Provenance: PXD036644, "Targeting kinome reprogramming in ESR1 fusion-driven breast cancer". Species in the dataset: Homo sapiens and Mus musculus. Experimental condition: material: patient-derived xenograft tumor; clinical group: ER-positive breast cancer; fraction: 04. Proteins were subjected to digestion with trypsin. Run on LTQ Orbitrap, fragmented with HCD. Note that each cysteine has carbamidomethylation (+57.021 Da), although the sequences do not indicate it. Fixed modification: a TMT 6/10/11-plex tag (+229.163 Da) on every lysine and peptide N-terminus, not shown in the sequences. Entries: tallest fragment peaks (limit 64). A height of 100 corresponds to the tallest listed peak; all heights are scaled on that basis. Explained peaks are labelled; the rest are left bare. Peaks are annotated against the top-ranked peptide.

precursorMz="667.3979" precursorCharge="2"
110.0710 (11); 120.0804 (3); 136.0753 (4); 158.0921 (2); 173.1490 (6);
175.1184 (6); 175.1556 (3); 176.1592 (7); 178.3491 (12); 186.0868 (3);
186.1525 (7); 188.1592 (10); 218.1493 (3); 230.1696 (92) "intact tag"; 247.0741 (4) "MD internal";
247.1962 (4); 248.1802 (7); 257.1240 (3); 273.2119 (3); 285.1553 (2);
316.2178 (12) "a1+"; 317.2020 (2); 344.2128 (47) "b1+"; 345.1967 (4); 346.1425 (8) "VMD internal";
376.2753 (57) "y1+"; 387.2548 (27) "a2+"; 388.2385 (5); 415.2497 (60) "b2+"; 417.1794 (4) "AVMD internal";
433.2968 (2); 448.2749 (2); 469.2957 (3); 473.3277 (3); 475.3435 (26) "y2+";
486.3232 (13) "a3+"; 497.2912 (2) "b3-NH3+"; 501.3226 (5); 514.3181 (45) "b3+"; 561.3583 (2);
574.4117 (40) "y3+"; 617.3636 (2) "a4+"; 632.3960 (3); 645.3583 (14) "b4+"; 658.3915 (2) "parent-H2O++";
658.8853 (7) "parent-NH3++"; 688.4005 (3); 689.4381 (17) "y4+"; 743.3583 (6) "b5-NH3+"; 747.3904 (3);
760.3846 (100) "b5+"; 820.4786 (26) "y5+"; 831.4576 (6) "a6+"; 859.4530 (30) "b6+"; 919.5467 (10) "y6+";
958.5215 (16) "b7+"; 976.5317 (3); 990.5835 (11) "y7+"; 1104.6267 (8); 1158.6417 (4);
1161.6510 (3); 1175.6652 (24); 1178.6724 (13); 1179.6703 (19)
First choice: NAVMDVVK
Estimated probability: 99%
Modifications: only the fixed ones; Calculated monoisotopic mass: 1332.7841 Da; Mass error: -2.1 ppm; Explained intensity: 77%; Backbone bonds with an ion: 7 of 7; Source protein: FACT complex subunit SPT16 (SUPT16H, Q9Y5B9); Protein positions: 327-334; Organism: Homo sapiens